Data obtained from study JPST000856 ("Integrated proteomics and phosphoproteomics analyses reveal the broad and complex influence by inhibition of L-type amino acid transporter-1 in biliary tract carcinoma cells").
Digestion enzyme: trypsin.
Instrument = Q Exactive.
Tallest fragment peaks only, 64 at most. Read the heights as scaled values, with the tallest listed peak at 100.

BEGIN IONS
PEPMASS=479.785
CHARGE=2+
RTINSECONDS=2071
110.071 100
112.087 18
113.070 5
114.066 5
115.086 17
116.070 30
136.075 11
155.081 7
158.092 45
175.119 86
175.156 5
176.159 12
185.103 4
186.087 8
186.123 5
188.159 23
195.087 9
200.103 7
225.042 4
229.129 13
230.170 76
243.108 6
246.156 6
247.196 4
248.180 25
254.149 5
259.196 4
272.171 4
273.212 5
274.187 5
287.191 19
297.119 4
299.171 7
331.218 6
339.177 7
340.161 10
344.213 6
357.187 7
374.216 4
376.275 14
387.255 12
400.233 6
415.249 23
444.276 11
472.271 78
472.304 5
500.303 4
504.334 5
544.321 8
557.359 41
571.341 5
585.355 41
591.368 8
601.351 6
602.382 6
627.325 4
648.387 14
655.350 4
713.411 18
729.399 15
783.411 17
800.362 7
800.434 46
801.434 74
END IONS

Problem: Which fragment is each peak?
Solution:
mz,ion
112.087,imm R-NH3
158.092,y(1)-NH3
175.119,y(1)
229.129,y(2)-NH3
230.170,intact tag
246.156,y(2)
259.196,a(1)
287.191,b(1)
299.171,QGI internal
357.187,y(3)-NH3
374.216,y(3)
387.255,a(2)
415.249,b(2)
444.276,a(3)
472.271,b(3)
544.321,y(5)
557.359,a(4)
585.355,b(4)
655.350,y(6)-NH3
713.411,b(5)

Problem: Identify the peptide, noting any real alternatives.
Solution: {"[TMT6plex]-GQGIQAR": "confident"}

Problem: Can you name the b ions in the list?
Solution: b1, b2, b3, b4 and b5.